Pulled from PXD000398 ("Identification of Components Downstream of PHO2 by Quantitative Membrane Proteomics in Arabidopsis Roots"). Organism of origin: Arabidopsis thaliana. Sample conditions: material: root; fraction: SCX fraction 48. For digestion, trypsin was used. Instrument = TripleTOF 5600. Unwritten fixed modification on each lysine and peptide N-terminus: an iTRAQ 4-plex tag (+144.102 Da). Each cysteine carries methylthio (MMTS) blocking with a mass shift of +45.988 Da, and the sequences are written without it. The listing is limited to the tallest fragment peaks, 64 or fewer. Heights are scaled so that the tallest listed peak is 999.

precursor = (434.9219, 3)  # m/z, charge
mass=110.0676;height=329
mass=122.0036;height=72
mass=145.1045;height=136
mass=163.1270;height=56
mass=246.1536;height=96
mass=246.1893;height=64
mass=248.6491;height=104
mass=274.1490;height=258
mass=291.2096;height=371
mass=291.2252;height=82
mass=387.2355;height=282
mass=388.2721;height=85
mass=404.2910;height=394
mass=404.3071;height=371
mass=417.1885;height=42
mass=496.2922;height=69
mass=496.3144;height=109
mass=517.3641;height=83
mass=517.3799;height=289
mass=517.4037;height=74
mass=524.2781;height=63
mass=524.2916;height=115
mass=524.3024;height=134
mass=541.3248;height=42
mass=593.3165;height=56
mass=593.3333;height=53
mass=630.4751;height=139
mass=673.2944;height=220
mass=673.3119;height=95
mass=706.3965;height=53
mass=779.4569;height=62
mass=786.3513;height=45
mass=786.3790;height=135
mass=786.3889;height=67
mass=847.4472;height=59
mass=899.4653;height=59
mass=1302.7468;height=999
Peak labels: 291.2096 y1 | 404.2910 y2 | 517.3799 y3 | 630.4751 y4 | 779.4569 y5 | 274.1490 b1 | 387.2355 b2 | 524.2916 b3 | 673.2944 b4 | 786.3790 b5 | 899.4653 b6 | 246.1536 a1 | 496.2922 a3 | 1302.7468 precursor
Best hit: ELHCLIIK (confidence 0.99)
Formula: C53[13C]6H103N13[15N]2O13S2
Calculated monoisotopic mass: 1301.7443 Da
Precursor error: -0.3 ppm